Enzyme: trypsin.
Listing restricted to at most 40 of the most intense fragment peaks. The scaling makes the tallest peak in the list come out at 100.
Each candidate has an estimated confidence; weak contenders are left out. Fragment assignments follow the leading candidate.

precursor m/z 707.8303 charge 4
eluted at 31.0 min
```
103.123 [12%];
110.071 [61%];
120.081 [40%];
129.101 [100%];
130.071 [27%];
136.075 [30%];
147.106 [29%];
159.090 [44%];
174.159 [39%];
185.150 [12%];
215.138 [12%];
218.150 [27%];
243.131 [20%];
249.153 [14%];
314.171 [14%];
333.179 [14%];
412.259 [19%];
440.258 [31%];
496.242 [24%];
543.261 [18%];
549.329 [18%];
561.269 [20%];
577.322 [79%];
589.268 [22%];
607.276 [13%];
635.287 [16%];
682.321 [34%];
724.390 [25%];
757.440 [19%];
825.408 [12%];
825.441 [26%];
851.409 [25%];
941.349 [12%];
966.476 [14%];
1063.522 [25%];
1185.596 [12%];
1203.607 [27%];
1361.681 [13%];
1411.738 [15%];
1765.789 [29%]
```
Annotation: y2 (218.150) | y3 (333.179) | y4 (496.242) | y5 (682.321) | y8 (966.476) | y9 (1063.522) | b4 (440.258) | b5 (577.322) | b6 (724.390) | b7 (825.441) | b11 (1203.607) | b15 (1765.789) | b15+++ (589.268) | y1-H2O (129.101) | b11-H2O (1185.596) | a5 (549.329) | H immonium (110.071) | F immonium (120.081) | Y immonium (136.075) | W immonium (159.090)
First choice: RPSVHFTPSHGWM[Oxidation]NDPNGLWYDAK
Assignment confidence: 90%
Close rivals: RPSVHFTPSHGW[Oxidation]MNDPNGLWYDAK (confidence 10%)
Calculated monoisotopic mass: 2827.2925 Da
Precursor mass error: -0.1 ppm
Intensity explained: 65%
Bonds covered: 11 of 23
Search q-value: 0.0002
Observed mass: 2827.292 Da
Peptide ends: one end was not made by the enzyme